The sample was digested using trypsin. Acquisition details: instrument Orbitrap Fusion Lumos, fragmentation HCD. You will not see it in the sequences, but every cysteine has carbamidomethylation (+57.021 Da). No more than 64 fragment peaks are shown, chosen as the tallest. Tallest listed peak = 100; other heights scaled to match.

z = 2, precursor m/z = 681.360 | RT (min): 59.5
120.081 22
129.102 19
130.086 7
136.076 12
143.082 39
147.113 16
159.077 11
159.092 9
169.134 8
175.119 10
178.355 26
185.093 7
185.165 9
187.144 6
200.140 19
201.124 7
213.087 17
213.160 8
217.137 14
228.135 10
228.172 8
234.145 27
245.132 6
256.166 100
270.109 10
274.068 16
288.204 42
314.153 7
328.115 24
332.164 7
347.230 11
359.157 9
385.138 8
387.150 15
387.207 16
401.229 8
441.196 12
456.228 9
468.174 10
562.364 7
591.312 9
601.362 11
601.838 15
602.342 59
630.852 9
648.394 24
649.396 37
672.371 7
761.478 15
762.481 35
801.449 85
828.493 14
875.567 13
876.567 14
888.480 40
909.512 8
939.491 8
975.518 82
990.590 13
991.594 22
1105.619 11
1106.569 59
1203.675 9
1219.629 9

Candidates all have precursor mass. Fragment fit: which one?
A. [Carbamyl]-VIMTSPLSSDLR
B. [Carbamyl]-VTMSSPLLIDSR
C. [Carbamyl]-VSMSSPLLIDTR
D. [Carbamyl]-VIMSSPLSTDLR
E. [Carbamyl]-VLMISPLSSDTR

D
Matches among the b and y ions: 8 for A, 3 for B, 3 for C, 11 for D and 7 for E.

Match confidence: very likely
Peak assignments: 143.082 (b1+), 175.119 (y1+), 185.093 (int(SP)), 201.124 (int(LS)), 217.137 (int(IM-CO)), 228.172 (a2+), 245.132 (int(IM)), 256.166 (b2+), 288.204 (y2+), 314.153 (int(IMS-H2O)), 332.164 (int(IMS)), 387.207 (b3+), 401.229 (y7++), 456.228 (b4-H2O+), 591.312 (y5+), 801.449 (y7+), 888.480 (y8+), 975.518 (y9+), 1219.629 (y11+)